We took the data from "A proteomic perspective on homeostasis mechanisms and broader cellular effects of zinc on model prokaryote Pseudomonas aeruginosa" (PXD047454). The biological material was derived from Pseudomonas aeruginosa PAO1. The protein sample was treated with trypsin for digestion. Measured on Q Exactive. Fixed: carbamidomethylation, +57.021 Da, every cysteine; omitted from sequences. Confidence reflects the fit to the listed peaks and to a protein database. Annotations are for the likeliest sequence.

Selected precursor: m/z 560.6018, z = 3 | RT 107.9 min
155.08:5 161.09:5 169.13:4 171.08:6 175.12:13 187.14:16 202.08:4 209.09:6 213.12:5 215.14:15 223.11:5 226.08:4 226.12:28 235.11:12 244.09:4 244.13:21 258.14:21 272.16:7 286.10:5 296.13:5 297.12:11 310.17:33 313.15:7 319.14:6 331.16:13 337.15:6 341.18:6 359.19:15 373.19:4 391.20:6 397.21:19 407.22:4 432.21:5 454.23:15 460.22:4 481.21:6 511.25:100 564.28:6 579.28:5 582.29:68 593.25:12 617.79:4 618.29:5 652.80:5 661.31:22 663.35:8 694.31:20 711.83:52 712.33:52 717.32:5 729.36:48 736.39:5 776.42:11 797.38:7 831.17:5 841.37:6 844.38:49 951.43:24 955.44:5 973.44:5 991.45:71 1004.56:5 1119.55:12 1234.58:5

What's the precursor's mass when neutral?
Subtract 1.00728 from the m/z and multiply the result by 3: 1678.784 Da.

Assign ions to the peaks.
| m/z | ion |
|---|---|
| 310.17 | y(2) +YK |
| 397.21 | y(3) +S |
| 454.23 | y(4) +G |
| 511.25 | y(5) +G |
| 582.29 | y(6) +A |
| 729.36 | y(7) +F |
| 844.38 | y(8) +D |
| 991.45 | y(9) +F |
| 1119.55 | y(10) +K |
| 1234.58 | y(11) +D |
| 617.79 | y(11)^2 |
| 661.31 | y(12)^2 +S |
| 711.83 | y(13)^2 +T |
| 258.14 | b(3) +SGL |
| 359.19 | b(4) +T |
| 951.43 | b(9) |
| 564.28 | y(6)-H2O |
| 712.33 | y(7)-NH3 |
| 973.44 | y(9)-H2O |
| 652.80 | y(12)-NH3^2 |
| 341.18 | b(4)-H2O |
| 187.14 | internal-LT-CO |
| 202.08 | internal-GGS |
| 215.14 | internal-LT |
| 244.13 | internal-DK |
| 272.16 | internal-GLT |
| 313.15 | internal-SDK-H2O |
| 331.16 | internal-SDK |
| 391.20 | internal-DKF |
| 481.21 | internal-FDFA |
| 618.29 | y(11)^2 iso1 |

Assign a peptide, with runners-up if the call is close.
1. SGLTSDKFDFAGGSYK [0.99]

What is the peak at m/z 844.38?
At m/z 844.38 the ion is y(8), which denotes the last 8 residues (DFAGGSYK), charge 1+.

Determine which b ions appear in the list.
b3, b4 and b9.

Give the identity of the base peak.
The ion y(5) accounts for m/z 511.25: the last 5 residues (GGSYK), charge 1+.

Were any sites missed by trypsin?
Missed after K7; count 1.